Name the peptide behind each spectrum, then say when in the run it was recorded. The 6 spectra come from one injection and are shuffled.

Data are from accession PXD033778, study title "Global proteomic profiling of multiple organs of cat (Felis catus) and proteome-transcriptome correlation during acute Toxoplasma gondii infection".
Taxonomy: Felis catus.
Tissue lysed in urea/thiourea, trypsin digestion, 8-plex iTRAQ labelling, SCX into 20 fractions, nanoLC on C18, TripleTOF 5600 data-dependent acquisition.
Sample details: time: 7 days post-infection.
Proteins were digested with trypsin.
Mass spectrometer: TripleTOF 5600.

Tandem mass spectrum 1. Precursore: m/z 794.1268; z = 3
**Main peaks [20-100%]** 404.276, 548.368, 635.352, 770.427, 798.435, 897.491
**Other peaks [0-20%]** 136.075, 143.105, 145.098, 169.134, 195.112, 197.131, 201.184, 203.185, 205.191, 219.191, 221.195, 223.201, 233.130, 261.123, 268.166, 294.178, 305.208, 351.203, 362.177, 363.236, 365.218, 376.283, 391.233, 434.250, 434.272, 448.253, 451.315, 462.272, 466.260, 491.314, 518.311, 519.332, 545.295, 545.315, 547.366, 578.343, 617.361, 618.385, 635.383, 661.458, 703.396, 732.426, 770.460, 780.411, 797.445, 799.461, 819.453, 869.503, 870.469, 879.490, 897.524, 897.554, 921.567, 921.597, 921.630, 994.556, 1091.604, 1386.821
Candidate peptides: {"(itraq8)-VSSGYVPPPVATPYIPK(itraq8)": 0.99}
Peak assignments: y2 = 548.368; b5 = 798.435; b6 = 897.491; a5 = 770.427; b1 = 404.276; int PY = 261.123; int VPPP = 391.233; y1 = 451.315; int PPVA = 365.218; y5 = 921.567; int PPPVA = 462.272; a6 = 869.503; immonium Y = 136.075; int VPP = 294.178; b4-H2O = 617.361; int PP = 195.112; b3 = 578.343; y10 = 1386.821; y3 = 661.458; a1 = 376.283; b6-H2O = 879.490; b8 = 1091.604; b2 = 491.314; b7 = 994.556; int PVA = 268.166; b5-H2O = 780.411
Elution time: 36.3 minutes

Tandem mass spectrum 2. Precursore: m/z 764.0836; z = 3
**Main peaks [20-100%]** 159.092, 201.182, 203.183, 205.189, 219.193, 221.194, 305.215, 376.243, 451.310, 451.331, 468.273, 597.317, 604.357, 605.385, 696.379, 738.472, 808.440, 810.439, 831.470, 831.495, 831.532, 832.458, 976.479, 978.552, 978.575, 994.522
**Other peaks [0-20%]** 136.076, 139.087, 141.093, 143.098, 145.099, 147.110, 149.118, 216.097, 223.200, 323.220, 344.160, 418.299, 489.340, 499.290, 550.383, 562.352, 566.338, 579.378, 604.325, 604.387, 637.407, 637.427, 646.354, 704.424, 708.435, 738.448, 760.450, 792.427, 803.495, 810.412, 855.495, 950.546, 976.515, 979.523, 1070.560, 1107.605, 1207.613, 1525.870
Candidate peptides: {"(itraq8)-YEVNPSLISQFEQK(itraq8)": 0.99}
Peak assignments: y1 = 451.310; b2 = 597.317; b4 = 810.439; b3 = 696.379; intact tag = 305.215; b6 = 994.522; b1 = 468.273; y2-NH3 = 562.352; immonium Y = 136.076; y6 = 1070.560; y4 = 855.495; y2 = 579.378; b6-H2O = 976.515; b7 = 1107.605; b4-H2O = 792.427
Elution time: 40.7 minutes

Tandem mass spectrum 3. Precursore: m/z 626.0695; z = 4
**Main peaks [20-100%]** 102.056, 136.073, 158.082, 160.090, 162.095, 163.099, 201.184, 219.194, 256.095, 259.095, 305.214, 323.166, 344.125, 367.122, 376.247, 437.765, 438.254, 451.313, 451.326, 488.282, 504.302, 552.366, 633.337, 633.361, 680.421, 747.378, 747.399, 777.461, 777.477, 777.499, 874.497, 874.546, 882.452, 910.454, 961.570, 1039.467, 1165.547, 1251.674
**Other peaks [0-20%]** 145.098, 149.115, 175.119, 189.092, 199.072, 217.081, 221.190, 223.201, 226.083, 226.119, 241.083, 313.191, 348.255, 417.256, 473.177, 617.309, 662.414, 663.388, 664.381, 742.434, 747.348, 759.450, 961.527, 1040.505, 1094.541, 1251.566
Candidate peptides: {"(itraq8)-AQENYEGSEEVSPPQTK(itraq8)": 0.99}
Peak assignments: b1 = 376.247; b2 = 504.302; y5 = 874.546; y5++ = 437.765; immonium Y = 136.073; y2 = 552.366; b4 = 747.399; b5 = 910.454; b3 = 633.361; y3 = 680.421; intact tag = 305.214; y4 = 777.477; y1 = 451.313; y6 = 961.570; b8-H2O = 1165.547; immonium E = 102.056; a1 = 348.255; int SE-H2O = 199.072; int PQ = 226.119; y3-H2O = 662.414; int SE = 217.081; y3-NH3 = 663.388
Elution time: 21.4 minutes

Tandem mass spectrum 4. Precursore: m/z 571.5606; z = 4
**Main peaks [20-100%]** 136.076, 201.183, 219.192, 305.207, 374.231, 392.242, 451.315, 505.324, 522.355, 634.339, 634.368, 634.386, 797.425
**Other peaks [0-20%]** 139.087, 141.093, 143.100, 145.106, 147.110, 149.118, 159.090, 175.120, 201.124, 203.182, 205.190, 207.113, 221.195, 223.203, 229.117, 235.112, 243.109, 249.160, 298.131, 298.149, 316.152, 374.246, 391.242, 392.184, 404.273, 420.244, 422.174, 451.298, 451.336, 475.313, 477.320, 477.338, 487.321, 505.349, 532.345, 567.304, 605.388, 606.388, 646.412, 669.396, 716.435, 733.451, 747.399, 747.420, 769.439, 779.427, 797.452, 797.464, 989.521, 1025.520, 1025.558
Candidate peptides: {"(itraq8)-SLEYLDLSFNQM(ox)AK(itraq8)": 0.99}
Peak assignments: immonium Y = 136.076; b3 = 634.368; y1 = 451.315; b1 = 392.242; b4 = 797.425; b2 = 505.324; y2 = 522.355; int LS = 201.124; y4 = 797.452; a3 = 606.388; b2-H2O = 487.321; a4 = 769.439; int LD = 229.117; y3 = 669.396; b6 = 1025.558; p-NH3++++ = 567.304; y3-CH4SO = 605.388; int NQ = 243.109; a2 = 477.338; y4-CH4SO = 733.451; b4-H2O = 779.427
Elution time: 41.6 minutes

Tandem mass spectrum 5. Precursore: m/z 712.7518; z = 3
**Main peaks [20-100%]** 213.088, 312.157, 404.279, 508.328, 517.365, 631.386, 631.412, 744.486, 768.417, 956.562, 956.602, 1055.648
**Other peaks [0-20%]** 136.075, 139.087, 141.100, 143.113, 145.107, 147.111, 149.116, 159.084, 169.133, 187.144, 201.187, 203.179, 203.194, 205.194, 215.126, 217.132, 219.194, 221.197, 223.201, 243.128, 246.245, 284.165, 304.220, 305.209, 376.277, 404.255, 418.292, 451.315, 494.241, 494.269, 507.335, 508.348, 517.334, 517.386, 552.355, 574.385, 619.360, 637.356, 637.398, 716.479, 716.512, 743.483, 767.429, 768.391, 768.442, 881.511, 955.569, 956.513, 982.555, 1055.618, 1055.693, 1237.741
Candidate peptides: {"(itraq8)-VIGGLPDVVTIMEGK(itraq8)": 0.99}
Peak assignments: b5 = 744.486; b7 = 956.562; b1 = 404.279; int PD = 213.088; y4 = 768.417; b4 = 631.412; int PDV = 312.157; b8 = 1055.648; b2 = 517.365; y1 = 451.315; y5 = 881.511; y2 = 508.348; b10-H2O = 1237.741; y3-H2O = 619.360; y6 = 982.555; b3 = 574.385
Elution time: 50.7 minutes

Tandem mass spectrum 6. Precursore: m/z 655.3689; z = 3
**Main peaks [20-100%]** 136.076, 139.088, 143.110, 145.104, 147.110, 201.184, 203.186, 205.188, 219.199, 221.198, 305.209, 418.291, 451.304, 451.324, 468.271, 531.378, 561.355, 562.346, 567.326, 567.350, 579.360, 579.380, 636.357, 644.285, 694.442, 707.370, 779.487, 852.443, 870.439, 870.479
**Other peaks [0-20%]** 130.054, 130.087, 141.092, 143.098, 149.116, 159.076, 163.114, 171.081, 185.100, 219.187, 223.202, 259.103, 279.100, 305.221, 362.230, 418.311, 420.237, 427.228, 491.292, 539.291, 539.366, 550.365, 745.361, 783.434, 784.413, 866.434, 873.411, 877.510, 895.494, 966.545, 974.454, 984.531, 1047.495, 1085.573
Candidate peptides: {"(itraq8)-YVSESLTTSIQK(itraq8)": 0.99}
Peak assignments: y1 = 451.324; b1 = 468.271; b2 = 567.350; b5-H2O = 852.443; immonium Y = 136.076; b5 = 870.439; y2-NH3 = 562.346; y2 = 579.380; b3-H2O = 636.357; y4 = 779.487; b4 = 783.434; y6++ = 491.292
Elution time: 32.0 minutes